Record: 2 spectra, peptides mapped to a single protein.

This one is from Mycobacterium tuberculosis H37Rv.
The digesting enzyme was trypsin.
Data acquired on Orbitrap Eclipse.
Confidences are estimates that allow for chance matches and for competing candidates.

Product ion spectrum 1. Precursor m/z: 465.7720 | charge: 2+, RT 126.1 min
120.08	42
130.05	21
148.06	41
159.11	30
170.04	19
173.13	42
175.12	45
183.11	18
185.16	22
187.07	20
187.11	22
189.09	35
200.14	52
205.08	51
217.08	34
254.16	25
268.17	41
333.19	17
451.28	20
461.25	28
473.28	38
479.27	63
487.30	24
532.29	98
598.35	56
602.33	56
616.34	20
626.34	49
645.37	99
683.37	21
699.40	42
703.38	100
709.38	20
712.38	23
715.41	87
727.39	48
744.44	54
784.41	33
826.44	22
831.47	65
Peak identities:
mz,ion
175.12,y1
333.19,y3
461.25,y4
532.29,y5
645.37,y6
744.44,y7
831.47,y8
187.11,b2
268.17,b3-H2O
159.11,a2
Likeliest peptide: VSVLAQGTR
Confidence: very high, 99%
Other contenders: none close

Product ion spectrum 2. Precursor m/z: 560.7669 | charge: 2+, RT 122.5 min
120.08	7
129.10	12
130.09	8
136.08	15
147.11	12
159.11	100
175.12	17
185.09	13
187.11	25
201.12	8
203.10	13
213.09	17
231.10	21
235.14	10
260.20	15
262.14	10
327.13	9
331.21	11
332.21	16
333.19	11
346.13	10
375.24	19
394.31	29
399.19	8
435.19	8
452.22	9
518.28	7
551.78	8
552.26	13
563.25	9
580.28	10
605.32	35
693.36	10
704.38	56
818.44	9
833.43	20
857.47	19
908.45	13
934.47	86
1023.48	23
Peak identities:
mz,ion
147.11,y1
262.14,y2
452.22,y3
580.28,y4
693.36,y5
908.45,y7
1023.48,y8
213.09,b2
327.13,b3
129.10,y1-H2O
130.09,y1-NH3
435.19,y3-NH3
563.25,y4-NH3
185.09,a2
Likeliest peptide: PDNTIQW[Trp->Kynurenin]DK
Confidence: high, 90%
Other contenders: none close

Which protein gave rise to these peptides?
Probable fatty oxidation protein FadB (fadB, O53872).

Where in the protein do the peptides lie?
PDNTIQWDK (2-10), VSVLAQGTR (167-175).

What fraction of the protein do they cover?
covered=18; length=720 residues; coverage=2%